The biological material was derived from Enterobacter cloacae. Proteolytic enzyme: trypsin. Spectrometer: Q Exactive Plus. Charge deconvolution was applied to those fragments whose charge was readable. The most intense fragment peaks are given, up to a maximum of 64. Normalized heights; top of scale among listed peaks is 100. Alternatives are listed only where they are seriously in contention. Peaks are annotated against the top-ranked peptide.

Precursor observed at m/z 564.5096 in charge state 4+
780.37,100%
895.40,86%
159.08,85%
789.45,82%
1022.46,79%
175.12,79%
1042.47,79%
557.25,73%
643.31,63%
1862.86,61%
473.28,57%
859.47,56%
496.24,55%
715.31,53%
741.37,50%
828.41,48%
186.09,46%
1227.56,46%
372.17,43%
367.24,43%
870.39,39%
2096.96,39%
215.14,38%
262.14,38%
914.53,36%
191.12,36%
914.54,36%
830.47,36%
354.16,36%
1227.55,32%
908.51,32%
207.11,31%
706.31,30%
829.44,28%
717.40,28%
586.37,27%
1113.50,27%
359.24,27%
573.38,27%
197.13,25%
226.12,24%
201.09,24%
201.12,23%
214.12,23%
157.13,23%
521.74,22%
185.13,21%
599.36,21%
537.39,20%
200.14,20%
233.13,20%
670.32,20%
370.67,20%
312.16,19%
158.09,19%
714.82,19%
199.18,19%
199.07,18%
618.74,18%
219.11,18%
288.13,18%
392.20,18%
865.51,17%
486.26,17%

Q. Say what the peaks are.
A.
ion	m/z
y6	780.37
y7	895.40
b2	159.08
y8	1042.47
y9^2	557.25
y5	643.31
y16	1862.86
y4	496.24
b7	715.31
b8	828.41
int SFH	372.17
y18	2096.96
y2	262.14
int SFH-H2O	354.16
y10	1227.55
y9	1113.50
y8^2	521.74

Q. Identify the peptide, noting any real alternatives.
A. SASFHGQLAENAFDHFSFDK 99%

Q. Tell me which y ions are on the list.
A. y2, y4, y5, y6, y7, y8, y9, y10, y16 and y18.

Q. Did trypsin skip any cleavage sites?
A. There are none.

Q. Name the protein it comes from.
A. Transcriptional regulator (TUM16652_19330, A0ABD0BT52), residues 149 to 168; number of other genes with the same peptide: 6.